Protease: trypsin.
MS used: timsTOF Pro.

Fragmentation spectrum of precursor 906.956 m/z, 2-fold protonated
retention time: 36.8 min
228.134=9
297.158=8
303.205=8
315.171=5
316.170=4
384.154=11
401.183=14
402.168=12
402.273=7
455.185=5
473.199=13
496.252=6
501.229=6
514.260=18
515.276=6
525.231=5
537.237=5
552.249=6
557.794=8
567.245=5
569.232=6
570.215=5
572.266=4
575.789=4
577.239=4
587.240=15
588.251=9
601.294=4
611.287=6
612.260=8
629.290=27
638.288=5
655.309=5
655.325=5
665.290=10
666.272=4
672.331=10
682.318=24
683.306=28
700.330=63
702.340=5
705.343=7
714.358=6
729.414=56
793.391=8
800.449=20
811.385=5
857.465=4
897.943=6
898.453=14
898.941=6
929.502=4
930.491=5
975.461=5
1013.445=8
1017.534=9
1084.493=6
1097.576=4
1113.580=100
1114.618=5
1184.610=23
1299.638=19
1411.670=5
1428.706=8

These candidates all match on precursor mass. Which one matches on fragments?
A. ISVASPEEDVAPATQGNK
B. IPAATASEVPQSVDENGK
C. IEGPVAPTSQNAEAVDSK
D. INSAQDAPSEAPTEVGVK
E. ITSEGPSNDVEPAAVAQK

Answer D: INSAQDAPSEAPTEVGVK. For the b and y ions, the match counts are 0 for A, 1 for B, 0 for C, 17 for D and 1 for E.

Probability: 99%
What each peak is: b(2) at 228.13 | b(3)-H2O at 297.16 | y(3) at 303.21 | b(3) at 315.17 | y(4) at 402.27 | b(5)-H2O at 496.25 | b(5) at 514.26 | a(6) at 601.29 | b(6)-H2O at 611.29 | b(6)-NH3 at 612.26 | b(6) at 629.29 | a(7) at 672.33 | b(7)-H2O at 682.32 | b(7)-NH3 at 683.31 | b(7) at 700.33 | y(14)-H2O(2+) at 705.34 | y(14)(2+) at 714.36 | y(7) at 729.41 | y(16)(2+) at 793.39 | y(8) at 800.45 | parent-H2O(2+) at 897.94 | parent-NH3(2+) at 898.45 | y(9) at 929.50 | b(10) at 1013.45 | b(11) at 1084.49 | y(11) at 1113.58 | y(12) at 1184.61 | y(13) at 1299.64